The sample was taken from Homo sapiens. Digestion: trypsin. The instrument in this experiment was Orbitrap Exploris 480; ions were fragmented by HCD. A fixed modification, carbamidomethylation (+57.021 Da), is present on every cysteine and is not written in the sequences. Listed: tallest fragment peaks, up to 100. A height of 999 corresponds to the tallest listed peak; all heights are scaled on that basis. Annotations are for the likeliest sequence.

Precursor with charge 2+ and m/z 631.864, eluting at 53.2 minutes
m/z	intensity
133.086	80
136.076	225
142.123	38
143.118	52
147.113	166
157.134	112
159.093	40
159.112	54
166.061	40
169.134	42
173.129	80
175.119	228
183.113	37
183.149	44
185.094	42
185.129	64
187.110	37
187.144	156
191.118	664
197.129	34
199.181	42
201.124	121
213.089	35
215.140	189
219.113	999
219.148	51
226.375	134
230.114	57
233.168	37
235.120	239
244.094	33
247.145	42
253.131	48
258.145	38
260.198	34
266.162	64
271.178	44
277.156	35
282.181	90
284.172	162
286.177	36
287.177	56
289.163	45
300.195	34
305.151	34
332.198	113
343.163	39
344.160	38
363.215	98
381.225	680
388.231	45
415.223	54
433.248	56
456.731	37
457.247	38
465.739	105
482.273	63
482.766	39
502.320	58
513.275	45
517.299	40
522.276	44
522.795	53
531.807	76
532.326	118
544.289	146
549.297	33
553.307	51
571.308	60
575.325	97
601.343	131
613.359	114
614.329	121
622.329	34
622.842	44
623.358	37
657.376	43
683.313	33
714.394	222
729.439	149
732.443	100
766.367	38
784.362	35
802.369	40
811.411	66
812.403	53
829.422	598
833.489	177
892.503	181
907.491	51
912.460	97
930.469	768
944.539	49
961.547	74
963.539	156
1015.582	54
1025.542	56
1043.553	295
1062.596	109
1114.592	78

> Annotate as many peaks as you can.
ion	m/z
y1 +R	175.119
y3 +GG	289.163
y4 +V	388.231
y6 +NV	601.343
y7 +K	729.439
y8 +Y	892.503
y9 +A	963.539
y9++	482.273
y10++ +V	531.807
y11++ +S	575.325
b2 +LS	201.124
b3 +V	300.195
b2-H2O	183.113
b3-H2O	282.181
a2	173.129
precursor-NH3++	623.358
imm(Y)	136.076

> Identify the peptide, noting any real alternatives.
LSVAYKNVVGGR
Estimated confidence: secure, 99%